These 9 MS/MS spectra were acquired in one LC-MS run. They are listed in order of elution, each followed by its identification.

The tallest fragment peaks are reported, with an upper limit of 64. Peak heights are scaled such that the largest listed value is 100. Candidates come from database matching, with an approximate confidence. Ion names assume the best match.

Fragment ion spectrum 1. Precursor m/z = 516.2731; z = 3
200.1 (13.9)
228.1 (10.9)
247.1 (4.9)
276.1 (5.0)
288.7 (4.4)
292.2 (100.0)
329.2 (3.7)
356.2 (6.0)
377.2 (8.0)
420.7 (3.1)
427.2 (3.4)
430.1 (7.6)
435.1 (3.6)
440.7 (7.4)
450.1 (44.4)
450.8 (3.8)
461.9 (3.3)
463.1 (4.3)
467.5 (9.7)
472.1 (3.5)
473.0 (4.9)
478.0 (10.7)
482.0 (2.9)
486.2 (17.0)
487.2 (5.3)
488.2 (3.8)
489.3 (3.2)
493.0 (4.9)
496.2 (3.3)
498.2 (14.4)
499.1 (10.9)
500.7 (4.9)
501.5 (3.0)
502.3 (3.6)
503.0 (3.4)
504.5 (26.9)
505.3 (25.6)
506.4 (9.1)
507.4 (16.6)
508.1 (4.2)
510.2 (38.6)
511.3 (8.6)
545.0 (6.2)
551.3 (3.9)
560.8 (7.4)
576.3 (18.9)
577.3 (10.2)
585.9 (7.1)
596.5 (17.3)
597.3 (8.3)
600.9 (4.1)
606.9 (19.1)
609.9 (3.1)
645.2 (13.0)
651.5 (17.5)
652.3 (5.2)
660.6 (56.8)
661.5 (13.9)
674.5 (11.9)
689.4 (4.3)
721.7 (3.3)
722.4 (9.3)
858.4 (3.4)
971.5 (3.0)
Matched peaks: 276.1 is y2 +TR, 377.2 is y3 +T, 576.3 is y5 +AQ, 689.4 is y6 +L, 560.8 is y9++ +C[+71.0371]KE, 596.5 is y10++ +A, 660.6 is y11++ +Q, 228.1 is b2 +NI, 427.2 is b4 +QA, 858.4 is b7 +C[+71.0371]KE, 971.5 is b8 +L, 486.2 is b8++, 585.9 is b10++ +AQ, 651.5 is y11-H2O++, 200.1 is a2, 510.2 is precursor-H2O+++
Hits: {"NIQAC[+71.0371]KELAQTTR": "high, 90%"}

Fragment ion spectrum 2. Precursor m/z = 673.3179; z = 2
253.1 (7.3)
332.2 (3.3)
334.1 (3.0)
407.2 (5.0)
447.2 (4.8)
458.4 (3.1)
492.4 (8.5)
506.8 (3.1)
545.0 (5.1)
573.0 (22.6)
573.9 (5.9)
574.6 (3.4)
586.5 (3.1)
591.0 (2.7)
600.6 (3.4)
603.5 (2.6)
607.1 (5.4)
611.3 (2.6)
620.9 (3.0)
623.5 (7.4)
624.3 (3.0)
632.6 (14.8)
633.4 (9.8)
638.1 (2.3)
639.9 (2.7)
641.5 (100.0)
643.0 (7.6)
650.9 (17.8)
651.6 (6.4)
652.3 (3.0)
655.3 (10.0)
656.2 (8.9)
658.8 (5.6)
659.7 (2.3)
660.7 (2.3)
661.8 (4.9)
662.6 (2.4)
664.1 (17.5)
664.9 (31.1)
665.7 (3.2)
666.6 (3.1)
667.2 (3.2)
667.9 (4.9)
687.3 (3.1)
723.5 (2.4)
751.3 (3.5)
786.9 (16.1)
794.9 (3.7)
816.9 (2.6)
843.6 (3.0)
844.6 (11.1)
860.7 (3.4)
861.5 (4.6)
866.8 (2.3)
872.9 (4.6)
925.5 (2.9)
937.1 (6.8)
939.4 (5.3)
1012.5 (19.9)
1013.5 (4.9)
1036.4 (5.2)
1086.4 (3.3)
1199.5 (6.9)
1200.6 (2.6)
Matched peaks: 407.2 is y3 +FLK, 623.5 is y5 +SE, 925.5 is y7 +C[+71.0371]K, 1012.5 is y8 +S, 334.1 is b2 +WM[+15.9949], 939.4 is b7, 1086.4 is b8 +F, 1199.5 is b9 +L, 664.1 is precursor-H2O++, 624.3 is y5 13C, 1013.5 is y8 13C, 1200.6 is b9 13C
Hits: {"WM[+15.9949]SC[+71.0371]KSEFLK": "high, 85%", "something unlisted": "very low, 15%"}
Protein: Isthmin-1 (Ism1, A2ATD1)

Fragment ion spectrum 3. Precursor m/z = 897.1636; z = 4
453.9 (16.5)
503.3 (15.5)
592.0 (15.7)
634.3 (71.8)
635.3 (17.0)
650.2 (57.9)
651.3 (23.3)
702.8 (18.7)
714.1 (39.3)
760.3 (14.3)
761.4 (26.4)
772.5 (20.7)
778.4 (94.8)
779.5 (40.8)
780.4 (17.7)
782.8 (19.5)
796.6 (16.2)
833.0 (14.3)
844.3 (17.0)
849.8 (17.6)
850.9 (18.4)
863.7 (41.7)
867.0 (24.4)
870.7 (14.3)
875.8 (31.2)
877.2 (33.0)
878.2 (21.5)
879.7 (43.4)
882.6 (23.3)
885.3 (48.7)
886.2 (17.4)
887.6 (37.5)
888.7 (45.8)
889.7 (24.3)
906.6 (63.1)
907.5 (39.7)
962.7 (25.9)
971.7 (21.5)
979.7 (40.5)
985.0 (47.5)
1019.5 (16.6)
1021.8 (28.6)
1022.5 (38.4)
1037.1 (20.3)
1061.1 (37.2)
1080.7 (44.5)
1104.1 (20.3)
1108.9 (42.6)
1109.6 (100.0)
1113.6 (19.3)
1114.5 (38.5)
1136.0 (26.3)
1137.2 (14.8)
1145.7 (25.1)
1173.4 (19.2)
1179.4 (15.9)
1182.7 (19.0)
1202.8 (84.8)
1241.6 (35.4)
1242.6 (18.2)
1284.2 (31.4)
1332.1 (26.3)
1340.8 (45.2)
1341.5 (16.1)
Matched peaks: 503.3 is y4, 778.4 is y6 +QF, 906.6 is y7 +K, 453.9 is y7++, 1019.5 is y8 +I, 1182.7 is y9 +Y, 714.1 is y11++ +ED, 971.7 is y16++, 1108.9 is y18++ +C[+71.0371]T, 1173.4 is y19++ +K, 844.3 is y21+++ +GQ, 985.0 is y25+++, 1037.1 is y26+++ +R, 634.3 is b5, 1113.6 is b10, 1241.6 is b11 +Q, 772.5 is b13++ +KC[+71.0371], 887.6 is b15++ +TE, 1080.7 is b19++, 1202.8 is b21++ +ED, 1284.2 is b22++ +Y, 1340.8 is b23++ +I, 1114.5 is b28+++, 761.4 is y6-NH3, 592.0 is y9++ or b15+++, 979.7 is b17++ or b25+++, 635.3 is b5 13C, 779.5 is y6 13C, 907.5 is y7 13C, 1242.6 is b11 13C
Hits: {"YNEARPPNNGQKC[+71.0371]TESPSDEDYIKQFQEAR": "high, 90%"}
Protein: Isthmin-1 (Ism1, A2ATD1)

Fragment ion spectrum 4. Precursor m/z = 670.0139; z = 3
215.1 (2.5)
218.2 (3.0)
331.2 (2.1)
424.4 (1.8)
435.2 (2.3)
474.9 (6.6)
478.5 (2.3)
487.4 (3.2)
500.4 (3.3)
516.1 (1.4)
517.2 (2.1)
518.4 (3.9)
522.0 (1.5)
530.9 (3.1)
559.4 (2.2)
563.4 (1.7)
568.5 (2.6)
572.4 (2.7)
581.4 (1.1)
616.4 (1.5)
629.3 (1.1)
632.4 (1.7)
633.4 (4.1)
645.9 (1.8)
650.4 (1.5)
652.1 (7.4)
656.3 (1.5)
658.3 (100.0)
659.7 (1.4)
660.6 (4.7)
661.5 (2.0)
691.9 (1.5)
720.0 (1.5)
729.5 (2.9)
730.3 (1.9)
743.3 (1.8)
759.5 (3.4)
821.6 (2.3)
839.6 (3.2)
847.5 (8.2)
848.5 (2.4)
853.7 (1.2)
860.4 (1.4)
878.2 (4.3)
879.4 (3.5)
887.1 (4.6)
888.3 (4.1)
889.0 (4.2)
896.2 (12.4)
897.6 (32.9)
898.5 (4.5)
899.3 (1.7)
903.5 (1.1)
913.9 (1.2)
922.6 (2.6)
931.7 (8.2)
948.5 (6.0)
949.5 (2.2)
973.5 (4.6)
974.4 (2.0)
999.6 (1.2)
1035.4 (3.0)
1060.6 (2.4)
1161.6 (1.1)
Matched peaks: 218.2 is y2 +AK, 331.2 is y3 +I, 559.4 is y5 +DL, 847.5 is y7 +C[+71.0371]N, 948.5 is y8 +T, 474.9 is y8++, 1035.4 is y9 +S, 518.4 is y9++, 897.6 is y16++, 215.1 is b2 +TL, 517.2 is b5 +SSK, 973.5 is b9, 487.4 is b9++, 1060.6 is b10 +S, 530.9 is b10++, 1161.6 is b11 +T, 839.6 is b15++, 896.2 is b16++ +I, 931.7 is b17++ +A, 500.4 is b5-NH3, 572.4 is b11-H2O++, 887.1 is b16-H2O++, 922.6 is b17-H2O++, 848.5 is y7 13C, 949.5 is y8 13C, 974.4 is b9 13C
Hits: {"TLSSKVEDLSTC[+71.0371]NDLIAK": "high, 90%"}
Protein: Oxysterol-binding protein 1 (Osbp, Q3B7Z2)

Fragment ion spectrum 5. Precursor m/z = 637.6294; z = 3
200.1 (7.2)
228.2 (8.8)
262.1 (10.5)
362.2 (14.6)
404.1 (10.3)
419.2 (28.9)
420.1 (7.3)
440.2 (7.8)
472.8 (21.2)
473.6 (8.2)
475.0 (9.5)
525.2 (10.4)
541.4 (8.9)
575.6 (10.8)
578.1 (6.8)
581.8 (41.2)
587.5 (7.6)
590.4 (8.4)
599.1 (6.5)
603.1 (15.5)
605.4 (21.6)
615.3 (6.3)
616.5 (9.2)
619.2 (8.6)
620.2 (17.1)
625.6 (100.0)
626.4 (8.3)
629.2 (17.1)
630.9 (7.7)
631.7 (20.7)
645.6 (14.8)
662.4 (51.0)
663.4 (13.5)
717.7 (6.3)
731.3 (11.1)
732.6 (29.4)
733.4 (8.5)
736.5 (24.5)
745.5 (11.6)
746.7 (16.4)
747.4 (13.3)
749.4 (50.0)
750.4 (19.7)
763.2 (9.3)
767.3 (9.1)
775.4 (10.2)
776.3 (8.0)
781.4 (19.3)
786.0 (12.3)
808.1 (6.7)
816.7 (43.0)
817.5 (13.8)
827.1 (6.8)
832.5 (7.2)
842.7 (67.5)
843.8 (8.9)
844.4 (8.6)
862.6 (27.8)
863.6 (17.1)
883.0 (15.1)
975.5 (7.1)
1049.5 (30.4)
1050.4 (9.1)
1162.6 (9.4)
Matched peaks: 362.2 is y3 +NTK, 419.2 is y4 +G, 605.4 is y5 +W, 662.4 is y6 +G, 749.4 is y7 +S, 862.6 is y8 +I, 975.5 is y9 +L, 575.6 is y10++ +C[+71.0371], 262.1 is b2 +SC[+71.0371], 404.1 is b4 +AA, 1049.5 is b10, 525.2 is b10++, 1162.6 is b11 +I, 581.8 is b11++, 625.6 is b12++ +S, 775.4 is b15++ +GWG, 832.5 is b16++ +N, 883.0 is b17++ +T, 587.5 is y5-H2O, 731.3 is y7-H2O, 844.4 is y8-H2O, 630.9 is y11-H2O++, 615.3 is b7-H2O, 616.5 is b12-H2O++, 631.7 is precursor-H2O+++, 420.1 is y4 13C, 663.4 is y6 13C, 750.4 is y7 13C, 863.6 is y8 13C, 1050.4 is b10 13C
Hits: {"SC[+71.0371]AAAGTEC[+71.0371]LISGWGNTK": "high, 90%"}
Protein: Trypsin (P00761)

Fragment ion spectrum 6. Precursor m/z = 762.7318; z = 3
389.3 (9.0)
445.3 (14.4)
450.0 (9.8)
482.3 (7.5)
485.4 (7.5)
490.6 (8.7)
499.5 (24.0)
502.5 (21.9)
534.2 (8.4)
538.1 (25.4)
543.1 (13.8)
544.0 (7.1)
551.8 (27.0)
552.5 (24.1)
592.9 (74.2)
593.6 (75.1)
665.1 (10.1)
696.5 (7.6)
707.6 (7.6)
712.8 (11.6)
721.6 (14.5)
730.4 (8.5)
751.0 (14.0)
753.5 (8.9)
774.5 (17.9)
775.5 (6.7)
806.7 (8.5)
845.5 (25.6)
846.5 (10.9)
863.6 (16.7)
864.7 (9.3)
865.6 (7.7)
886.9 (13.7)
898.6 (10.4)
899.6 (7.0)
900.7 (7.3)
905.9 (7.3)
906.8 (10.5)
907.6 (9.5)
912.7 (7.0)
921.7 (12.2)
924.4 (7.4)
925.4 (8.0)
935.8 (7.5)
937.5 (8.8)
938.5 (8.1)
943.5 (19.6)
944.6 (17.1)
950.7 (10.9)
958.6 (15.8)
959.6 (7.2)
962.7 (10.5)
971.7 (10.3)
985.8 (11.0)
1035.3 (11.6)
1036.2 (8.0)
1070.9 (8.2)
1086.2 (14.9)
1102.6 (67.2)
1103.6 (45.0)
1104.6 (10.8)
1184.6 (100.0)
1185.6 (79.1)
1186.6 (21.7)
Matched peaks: 445.3 is y5, 774.5 is y8 +DTL, 845.5 is y9 +A, 958.6 is y10 +I, 1184.6 is y12 +PE, 592.9 is y12++, 900.7 is y17++, 502.5 is b9++, 1102.6 is b10 +V, 551.8 is b10++, 665.1 is b12++ +PE, 721.6 is b13++ +I, 921.7 is b17++, 985.8 is b19++ +GA, 1035.3 is b20++ +V, 1070.9 is b21++ +A, 912.7 is b17-H2O++, 775.5 is y8 13C, 846.5 is y9 13C, 959.6 is y10 13C, 1103.6 is b10 13C, 1185.6 is y12 13C
Hits: {"VSSGRDLNC[+71.0371]VPEIADTLGAVAK": "high, 90%"}
Protein: Protein arginine N-methyltransferase 5 (Prmt5, Q8CIG8)

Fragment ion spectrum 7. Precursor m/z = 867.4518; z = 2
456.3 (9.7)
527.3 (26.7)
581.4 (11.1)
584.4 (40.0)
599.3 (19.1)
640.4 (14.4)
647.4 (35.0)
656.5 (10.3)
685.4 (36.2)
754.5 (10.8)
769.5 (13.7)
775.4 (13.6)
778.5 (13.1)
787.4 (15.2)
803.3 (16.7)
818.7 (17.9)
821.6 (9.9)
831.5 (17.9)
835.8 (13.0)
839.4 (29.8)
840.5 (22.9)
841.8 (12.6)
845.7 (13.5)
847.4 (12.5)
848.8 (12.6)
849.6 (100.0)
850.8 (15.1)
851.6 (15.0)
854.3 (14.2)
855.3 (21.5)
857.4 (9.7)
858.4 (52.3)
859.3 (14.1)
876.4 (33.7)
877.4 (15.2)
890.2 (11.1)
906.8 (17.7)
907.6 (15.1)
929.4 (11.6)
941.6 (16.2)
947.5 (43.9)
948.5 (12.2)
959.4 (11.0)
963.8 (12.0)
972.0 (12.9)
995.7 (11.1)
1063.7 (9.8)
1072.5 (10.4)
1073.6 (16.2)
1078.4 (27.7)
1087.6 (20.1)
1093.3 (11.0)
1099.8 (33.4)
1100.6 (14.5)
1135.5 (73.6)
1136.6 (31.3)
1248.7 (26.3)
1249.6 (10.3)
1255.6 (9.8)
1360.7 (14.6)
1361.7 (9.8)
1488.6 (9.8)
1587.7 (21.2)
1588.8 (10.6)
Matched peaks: 647.4 is y5, 775.4 is y6 +Q, 876.4 is y7 +T, 947.5 is y8 +A, 1078.4 is y9 +M, 1135.5 is y10 +G, 1248.7 is y11 +L, 599.3 is b6, 656.5 is b7 +G, 787.4 is b8 +M, 959.4 is b10 +AT, 1087.6 is b11 +Q, 1360.7 is b13 +C[+71.0371]V, 1488.6 is b14 +Q, 1587.7 is b15 +V, 456.3 is y4-NH3, 581.4 is b6-H2O, 877.4 is y7 13C, 948.5 is y8 13C, 1136.6 is y10 13C, 1249.6 is y11 13C, 1588.8 is b15 13C
Hits: {"VGDTLLGMATQC[+71.0371]VQVK": "high, 90%"}

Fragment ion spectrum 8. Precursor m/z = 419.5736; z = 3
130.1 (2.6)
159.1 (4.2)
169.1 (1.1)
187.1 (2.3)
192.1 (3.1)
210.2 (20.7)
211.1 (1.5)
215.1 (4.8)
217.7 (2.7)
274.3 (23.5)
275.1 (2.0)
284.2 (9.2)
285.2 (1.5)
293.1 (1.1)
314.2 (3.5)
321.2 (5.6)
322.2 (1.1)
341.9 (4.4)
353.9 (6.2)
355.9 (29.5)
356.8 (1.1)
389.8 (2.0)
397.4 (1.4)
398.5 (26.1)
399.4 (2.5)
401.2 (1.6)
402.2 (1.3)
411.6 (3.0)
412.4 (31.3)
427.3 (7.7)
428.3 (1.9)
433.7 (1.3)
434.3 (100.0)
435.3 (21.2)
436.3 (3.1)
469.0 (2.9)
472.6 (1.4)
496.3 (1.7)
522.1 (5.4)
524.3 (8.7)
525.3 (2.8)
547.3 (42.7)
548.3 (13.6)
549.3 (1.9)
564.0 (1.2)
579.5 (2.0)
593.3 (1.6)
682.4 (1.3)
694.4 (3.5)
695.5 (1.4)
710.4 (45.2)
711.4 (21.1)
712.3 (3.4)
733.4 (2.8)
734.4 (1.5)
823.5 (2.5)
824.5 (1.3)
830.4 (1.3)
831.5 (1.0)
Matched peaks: 321.2 is y2 +C[+71.0371]K, 434.3 is y3 +I, 217.7 is y3++, 547.3 is y4 +I, 274.3 is y4++, 733.4 is y5 +W, 522.1 is y8++ +VLP, 215.1 is b2 +VD, 314.2 is b3 +V, 427.3 is b4 +L, 524.3 is b5 +P, 710.4 is b6 +W, 355.9 is b6++, 823.5 is b7 +I, 412.4 is b7++, 469.0 is b8++ +I, 130.1 is y1-NH3, 187.1 is a2, 159.1 is imm(W), 428.3 is b4 13C, 435.3 is y3 13C, 525.3 is b5 13C, 548.3 is y4 13C, 711.4 is b6 13C, 734.4 is y5 13C, 824.5 is b7 13C
Hits: {"VDVLPWIIC[+71.0371]K": "high, 90%"}
Protein: Isthmin-1 (Ism1, A2ATD1)

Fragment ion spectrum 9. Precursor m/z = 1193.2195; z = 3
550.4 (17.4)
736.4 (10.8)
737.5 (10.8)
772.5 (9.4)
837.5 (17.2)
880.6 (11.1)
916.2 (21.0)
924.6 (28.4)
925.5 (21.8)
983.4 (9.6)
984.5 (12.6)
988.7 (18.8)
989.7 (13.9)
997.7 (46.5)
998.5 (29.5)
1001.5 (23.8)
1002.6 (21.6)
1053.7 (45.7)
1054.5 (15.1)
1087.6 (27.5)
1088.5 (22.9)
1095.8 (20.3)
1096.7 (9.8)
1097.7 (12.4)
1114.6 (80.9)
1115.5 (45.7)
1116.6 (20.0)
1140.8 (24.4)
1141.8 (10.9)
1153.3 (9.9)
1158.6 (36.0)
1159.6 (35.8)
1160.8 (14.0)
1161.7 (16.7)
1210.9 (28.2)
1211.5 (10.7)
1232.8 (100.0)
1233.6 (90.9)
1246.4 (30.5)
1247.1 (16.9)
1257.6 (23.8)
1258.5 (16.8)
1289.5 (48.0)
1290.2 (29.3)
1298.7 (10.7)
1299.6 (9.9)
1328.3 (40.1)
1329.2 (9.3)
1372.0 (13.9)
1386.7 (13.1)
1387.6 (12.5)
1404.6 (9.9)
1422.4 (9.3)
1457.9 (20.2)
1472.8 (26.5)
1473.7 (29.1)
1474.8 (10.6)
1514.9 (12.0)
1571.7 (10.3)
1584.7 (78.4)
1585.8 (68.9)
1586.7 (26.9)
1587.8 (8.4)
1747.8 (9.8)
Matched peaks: 550.4 is y4, 736.4 is y6 +AD, 837.5 is y7 +T, 924.6 is y8 +S, 1087.6 is y9 +Y, 1158.6 is y10 +A, 1257.6 is y11 +V, 1386.7 is y12 +E, 1584.7 is y14 +PT, 1747.8 is y15 +Y, 1053.7 is y18++ +PC[+71.0371]S, 1140.8 is y19++ +C[+71.0371], 1232.8 is y21++ +PS, 1289.5 is y22++ +L, 772.5 is b6, 1001.5 is b8 +ND, 1114.6 is b9 +L, 1211.5 is b10 +P, 1298.7 is b11 +S, 1472.8 is b12 +C[+71.0371], 916.2 is b15++ +PC[+71.0371]S, 997.7 is b16++ +Y, 1210.9 is b20++, 1246.4 is b21++ +A, 1514.9 is b26++, 1571.7 is b27++ +I, 984.5 is b8-NH3, 988.7 is b16-H2O++, 1088.5 is y9 13C, 1115.5 is b9 13C, 1258.5 is y11 13C, 1299.6 is b11 13C, 1387.6 is y12 13C, 1473.7 is b12 13C, 1585.8 is y14 13C
Hits: {"YMHKVINDLPSC[+71.0371]PC[+71.0371]SYPTEVAYSTADIFDR": "high, 90%"}
Protein: Isthmin-1 (Ism1, A2ATD1)

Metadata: The sample under study is from Mus musculus. Recombinant His-tagged mouse ISM1 protein, purified; LC-MS on an Agilent 6220 time-of-flight instrument. The sample: material: purified recombinant protein (ISM1-His); genotype: recombinant His-tagged Ism1; method: LC-MS, 6220 time-of-flight. Proteolytic enzyme: trypsin. Dissociation method: CID. Low-resolution MS/MS; allow 0.5 m/z on fragment masses.